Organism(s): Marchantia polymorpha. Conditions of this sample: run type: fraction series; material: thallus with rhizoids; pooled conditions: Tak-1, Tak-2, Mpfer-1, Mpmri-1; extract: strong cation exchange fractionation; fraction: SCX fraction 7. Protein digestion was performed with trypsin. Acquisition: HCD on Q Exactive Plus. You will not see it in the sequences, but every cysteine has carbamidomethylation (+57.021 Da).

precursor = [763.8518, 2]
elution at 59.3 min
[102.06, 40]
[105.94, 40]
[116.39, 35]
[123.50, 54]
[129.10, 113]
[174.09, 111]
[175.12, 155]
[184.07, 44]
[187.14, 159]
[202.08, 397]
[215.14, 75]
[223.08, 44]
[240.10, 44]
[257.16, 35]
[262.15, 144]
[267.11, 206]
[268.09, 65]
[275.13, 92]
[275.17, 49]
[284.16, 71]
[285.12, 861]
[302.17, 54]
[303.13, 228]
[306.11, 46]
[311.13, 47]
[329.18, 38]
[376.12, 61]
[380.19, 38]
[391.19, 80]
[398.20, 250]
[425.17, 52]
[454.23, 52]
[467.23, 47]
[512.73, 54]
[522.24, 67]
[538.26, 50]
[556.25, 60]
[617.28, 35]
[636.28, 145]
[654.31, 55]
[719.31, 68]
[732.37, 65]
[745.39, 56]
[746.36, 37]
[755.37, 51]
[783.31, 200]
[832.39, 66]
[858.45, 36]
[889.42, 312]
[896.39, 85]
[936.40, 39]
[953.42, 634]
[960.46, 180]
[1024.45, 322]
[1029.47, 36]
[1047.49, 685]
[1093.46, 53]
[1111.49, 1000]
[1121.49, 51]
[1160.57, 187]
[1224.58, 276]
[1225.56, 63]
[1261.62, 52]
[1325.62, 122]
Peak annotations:
175.12	y1
262.15	y2
391.19	y3
522.24	y4
636.28	y5
783.31	y6
896.39	y7
953.42	y8
1024.45	y9
512.73	y9++
1111.49	y10
556.25	y10++
1224.58	y11
1325.62	y12
202.08	b2
303.13	b3
719.31	y6-CH4SO
832.39	y7-CH4SO
889.42	y8-CH4SO
936.40	y8-NH3
960.46	y9-CH4SO
1047.49	y10-CH4SO
1160.57	y11-CH4SO
1261.62	y12-CH4SO
654.31	y12-H2O++
184.07	b2-H2O
285.12	b3-H2O
398.20	b4-H2O
174.09	a2
275.13	a3
187.14	internal TI-CO
215.14	internal TI
284.16	internal STI-H2O
302.17	internal STI
329.18	internal ISAG
102.06	imm E
Proposed sequence: NSTISAGLM(+15.99)NMESR, 99%
Calculated mass: 1525.6865 Da
Precursor error: +1.7 ppm
Cleavages seen: 12 of 13
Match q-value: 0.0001
Order not shown by the fragments: N1-S2